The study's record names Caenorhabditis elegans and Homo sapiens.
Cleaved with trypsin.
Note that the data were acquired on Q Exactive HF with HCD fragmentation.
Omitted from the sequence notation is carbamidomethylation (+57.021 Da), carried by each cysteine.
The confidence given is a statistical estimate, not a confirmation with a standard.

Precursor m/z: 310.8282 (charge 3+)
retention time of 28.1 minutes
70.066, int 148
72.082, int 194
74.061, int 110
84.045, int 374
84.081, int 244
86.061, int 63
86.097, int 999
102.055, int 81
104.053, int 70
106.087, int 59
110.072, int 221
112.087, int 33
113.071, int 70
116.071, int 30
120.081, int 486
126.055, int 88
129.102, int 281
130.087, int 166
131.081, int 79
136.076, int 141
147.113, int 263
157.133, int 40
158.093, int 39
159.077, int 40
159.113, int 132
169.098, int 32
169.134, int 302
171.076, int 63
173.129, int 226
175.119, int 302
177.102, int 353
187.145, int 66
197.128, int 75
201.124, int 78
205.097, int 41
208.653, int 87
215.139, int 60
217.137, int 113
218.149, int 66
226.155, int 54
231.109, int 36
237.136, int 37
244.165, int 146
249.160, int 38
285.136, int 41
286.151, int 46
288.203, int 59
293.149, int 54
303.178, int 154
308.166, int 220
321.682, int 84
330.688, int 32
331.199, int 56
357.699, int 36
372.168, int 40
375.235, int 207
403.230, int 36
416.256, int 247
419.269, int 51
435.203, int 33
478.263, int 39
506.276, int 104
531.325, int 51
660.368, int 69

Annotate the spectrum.
y1 at 147.113; y1++ at 74.061; y2 at 244.165; y3 at 331.199; y4 at 478.263; y5++ at 308.166; y6++ at 357.699; y1-H2O at 129.102; y1-NH3 at 130.087; y2-H2O at 226.155; b4-H2O at 435.203; a1 at 102.055; int. HFS at 372.168; immonium P at 70.066; immonium V at 72.082; immonium E-H2O at 84.045; immonium K-NH3 at 84.081; immonium H at 110.072; immonium F at 120.081

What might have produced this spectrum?
ESVHFSPK (confidence 99%)

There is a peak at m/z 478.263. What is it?
m/z 478.263: y4, the last 4 residues (FSPK), charge 1+.

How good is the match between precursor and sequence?
The expected m/z is 310.8275, making the error +2.2 ppm.